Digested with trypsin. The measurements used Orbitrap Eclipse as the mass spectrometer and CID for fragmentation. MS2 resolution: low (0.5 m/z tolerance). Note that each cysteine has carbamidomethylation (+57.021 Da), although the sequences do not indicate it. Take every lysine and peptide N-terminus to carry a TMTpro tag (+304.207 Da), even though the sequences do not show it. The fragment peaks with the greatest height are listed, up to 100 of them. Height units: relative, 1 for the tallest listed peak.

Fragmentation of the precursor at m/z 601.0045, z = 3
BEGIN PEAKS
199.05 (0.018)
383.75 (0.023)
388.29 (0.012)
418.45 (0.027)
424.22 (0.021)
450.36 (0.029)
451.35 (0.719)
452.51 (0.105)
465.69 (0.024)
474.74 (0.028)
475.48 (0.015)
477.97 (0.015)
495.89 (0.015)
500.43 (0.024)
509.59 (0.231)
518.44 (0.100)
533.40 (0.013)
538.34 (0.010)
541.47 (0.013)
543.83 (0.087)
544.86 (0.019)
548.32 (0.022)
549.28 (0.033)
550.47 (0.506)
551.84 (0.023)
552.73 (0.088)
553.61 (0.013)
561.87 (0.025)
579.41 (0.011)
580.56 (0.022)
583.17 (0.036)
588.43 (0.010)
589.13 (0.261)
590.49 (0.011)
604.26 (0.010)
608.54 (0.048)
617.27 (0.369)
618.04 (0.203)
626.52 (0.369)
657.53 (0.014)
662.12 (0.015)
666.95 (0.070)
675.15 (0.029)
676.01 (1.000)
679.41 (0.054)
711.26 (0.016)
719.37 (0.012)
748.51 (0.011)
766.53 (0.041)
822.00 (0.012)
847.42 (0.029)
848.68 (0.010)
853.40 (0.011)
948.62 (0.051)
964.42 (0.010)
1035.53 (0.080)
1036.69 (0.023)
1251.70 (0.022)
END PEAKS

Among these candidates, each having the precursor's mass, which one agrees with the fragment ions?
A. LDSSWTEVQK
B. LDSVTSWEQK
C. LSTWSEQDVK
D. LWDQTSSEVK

LWDQTSSEVK, labeled D. Counting the matched b and y ions gives 4 for A, 6 for B, 4 for C and 15 for D.

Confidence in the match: confident
Matched peaks:
383.75,y4^2+
451.35,y1
452.51,y1 iso1
474.74,b5^2+
509.59,b6-H2O^2+
518.44,b6^2+
550.47,y2
552.73,b7-H2O^2+
561.87,b7^2+
617.27,b8-H2O^2+
626.52,b8^2+
666.95,b9-H2O^2+
676.01,b9^2+
679.41,y3
766.53,y4
847.42,b4
948.62,b5
1035.53,b6
1036.69,b6 iso1
1251.70,b8